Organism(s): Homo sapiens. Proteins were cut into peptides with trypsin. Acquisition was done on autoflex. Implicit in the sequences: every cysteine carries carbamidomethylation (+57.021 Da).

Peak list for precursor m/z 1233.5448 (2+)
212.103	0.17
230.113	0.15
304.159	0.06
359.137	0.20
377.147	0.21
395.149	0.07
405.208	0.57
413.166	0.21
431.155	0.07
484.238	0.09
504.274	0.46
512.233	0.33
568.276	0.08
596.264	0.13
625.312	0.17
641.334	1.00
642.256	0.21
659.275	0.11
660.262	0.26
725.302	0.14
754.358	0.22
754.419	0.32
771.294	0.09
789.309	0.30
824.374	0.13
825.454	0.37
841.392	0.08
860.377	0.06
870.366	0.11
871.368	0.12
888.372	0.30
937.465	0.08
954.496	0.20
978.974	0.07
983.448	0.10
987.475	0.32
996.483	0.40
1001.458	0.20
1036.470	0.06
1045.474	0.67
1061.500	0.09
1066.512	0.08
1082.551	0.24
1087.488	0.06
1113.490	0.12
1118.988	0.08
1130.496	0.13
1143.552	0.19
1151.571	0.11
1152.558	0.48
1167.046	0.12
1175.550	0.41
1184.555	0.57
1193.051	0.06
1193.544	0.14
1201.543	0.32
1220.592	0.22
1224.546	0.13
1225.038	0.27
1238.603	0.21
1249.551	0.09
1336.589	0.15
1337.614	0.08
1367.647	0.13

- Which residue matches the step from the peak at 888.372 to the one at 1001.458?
  Gap of 113.086 observed, consistent with residue mass 113.084 for leucine or isoleucine (L/I).

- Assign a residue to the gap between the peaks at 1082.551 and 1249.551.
  The difference is 167.000, which corresponds to serine (S) with phosphorylation, residue mass 166.998.

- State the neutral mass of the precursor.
  2465.075 Da, calculated as (m/z − 1.00728) × 2.

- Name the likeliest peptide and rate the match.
  1) GTAM(+15.99)PGEEVLESS(+79.97)QEALHVTER (95%)

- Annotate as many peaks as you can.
  212.10 = b3-H2O | 230.11 = b3 | 304.16 = y2 | 359.14 = b4-H2O | 377.15 = b4 | 405.21 = y3 | 413.17 = PGEE internal | 431.16 = M(+15.99)PGE internal | 504.27 = y4 | 512.23 = PGEEV internal | 596.26 = b7-CH4SO | 625.31 = PGEEVL internal | 641.33 = y5 | 642.26 = b7-H2O | 660.26 = b7 | 725.30 = b8-CH4SO | 754.42 = y6 | 771.29 = b8-H2O | 789.31 = b8 | 824.37 = b9-CH4SO | 825.45 = y7 | 860.38 = a9 | 870.37 = b9-H2O | 871.37 = b9-H2O+i | 888.37 = b9 | 937.47 = y8-NH3 | 954.50 = y8 | 983.45 = b10-H2O | 996.48 = y18-H3PO4(2+) | 1001.46 = b10 | 1036.47 = y18-H2O(2+) | 1045.47 = y18(2+) | 1082.55 = y9 | 1118.99 = y19(2+) | 1130.50 = b11 | 1151.57 = y10-H3PO4 | 1184.56 = precursor-H3PO4(2+) | 1201.54 = precursor-CH4SO(2+) | 1224.55 = precursor-H2O(2+) | 1225.04 = precursor-NH3(2+) | 1238.60 = y11-H3PO4 | 1249.55 = y10 | 1336.59 = y11 | 1367.65 = y12-H3PO4

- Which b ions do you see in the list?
  b3, b4, b7, b8, b9, b10 and b11.

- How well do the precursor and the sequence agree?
  Since the calculated m/z is 1233.5464, the error works out to -1.3 ppm.

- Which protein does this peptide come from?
  Gremlin-1 (GREM1, O60565), residues 65 to 86.